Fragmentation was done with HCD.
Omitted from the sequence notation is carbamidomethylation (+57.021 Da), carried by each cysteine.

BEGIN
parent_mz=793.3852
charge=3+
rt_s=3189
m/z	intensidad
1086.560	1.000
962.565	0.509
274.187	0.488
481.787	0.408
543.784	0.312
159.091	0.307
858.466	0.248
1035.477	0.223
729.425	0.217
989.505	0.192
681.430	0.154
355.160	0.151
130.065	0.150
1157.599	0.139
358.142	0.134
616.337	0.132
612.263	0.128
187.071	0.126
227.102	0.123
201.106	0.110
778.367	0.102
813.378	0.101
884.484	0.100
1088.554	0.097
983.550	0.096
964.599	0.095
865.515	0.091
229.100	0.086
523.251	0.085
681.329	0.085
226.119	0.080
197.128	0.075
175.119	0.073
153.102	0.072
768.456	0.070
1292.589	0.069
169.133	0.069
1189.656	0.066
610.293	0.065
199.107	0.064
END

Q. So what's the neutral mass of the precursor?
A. Using (m/z − 1.00728) × 3, the mass is 2377.134 Da.

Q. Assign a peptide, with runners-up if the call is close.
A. GEAPGAEPAPSAWAPMELQVDVR (confidence 0.99)

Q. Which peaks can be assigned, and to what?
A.
imm W: 159.091
y(1): 175.119
b(2): 187.071
int EP-CO: 199.107
int PM-CO: 201.106
int APG: 226.119
int EP: 227.102
int PM: 229.100
y(2): 274.187
b(4): 355.160
int PME: 358.142
int PGAEPA: 523.251
y(9)^2: 543.784
int PAPSAW: 610.293
b(7): 612.263
y(5): 616.337
y(6): 729.425
y(7): 858.466
y(8): 989.505
b(12): 1035.477
y(9): 1086.560
y(10): 1157.599
b(14): 1292.589